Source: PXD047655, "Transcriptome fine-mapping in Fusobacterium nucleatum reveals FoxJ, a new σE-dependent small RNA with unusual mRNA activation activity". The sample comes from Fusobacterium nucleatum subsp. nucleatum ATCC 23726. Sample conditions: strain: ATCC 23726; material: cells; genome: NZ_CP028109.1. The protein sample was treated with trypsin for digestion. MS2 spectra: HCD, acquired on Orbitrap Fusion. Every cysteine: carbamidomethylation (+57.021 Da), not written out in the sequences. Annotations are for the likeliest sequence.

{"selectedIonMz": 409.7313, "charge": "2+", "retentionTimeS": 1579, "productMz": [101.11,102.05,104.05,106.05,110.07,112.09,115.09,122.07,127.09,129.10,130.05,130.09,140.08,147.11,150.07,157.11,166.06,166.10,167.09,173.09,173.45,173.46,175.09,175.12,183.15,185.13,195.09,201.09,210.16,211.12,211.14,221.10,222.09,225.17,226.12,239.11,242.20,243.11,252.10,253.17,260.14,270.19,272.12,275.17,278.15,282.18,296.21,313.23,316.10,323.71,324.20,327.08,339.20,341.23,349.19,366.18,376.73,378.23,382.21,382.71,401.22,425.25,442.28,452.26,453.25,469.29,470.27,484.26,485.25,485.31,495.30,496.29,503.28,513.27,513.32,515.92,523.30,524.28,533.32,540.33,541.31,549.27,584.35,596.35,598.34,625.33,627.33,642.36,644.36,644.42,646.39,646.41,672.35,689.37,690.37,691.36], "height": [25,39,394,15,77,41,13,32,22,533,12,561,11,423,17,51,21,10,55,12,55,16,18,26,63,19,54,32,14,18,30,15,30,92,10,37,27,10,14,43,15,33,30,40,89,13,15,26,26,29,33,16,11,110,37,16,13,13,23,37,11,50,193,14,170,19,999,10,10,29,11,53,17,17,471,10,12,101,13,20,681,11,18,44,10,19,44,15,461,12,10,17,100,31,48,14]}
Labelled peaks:
| m/z | ion |
|---|---|
| 147.11 | y1 +K |
| 278.15 | y2 +M |
| 349.19 | y3 +A |
| 549.27 | y5 +AE |
| 270.19 | b2 +RI |
| 341.23 | b3 +A |
| 470.27 | b4 +E |
| 541.31 | b5 +A |
| 672.35 | b6 +M |
| 129.10 | y1-H2O |
| 130.09 | y1-NH3 |
| 260.14 | y2-H2O |
| 253.17 | b2-NH3 |
| 324.20 | b3-NH3 |
| 452.26 | b4-H2O |
| 453.25 | b4-NH3 |
| 523.30 | b5-H2O |
| 524.28 | b5-NH3 |
| 242.20 | a2 |
| 313.23 | a3 |
| 442.28 | a4 |
| 513.32 | a5 |
| 644.36 | a6 |
| 401.22 | precursor-NH3^2 |
| 173.09 | AE-CO internal |
| 185.13 | IA internal |
| 201.09 | AE internal |
| 272.12 | AEA internal |
| 101.11 | imm(K) |
| 102.05 | imm(E) |
| 104.05 | imm(M) |
| 112.09 | imm(R-NH3) |
Possible peptides: {"RIAEAMK": 0.99}
PTMs: none; Molecular formula: C34H63N11O10S; Intensity explained: 78%; Backbone bonds with an ion: 5 of 6; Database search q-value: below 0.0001; Neutral mass: 817.448 Da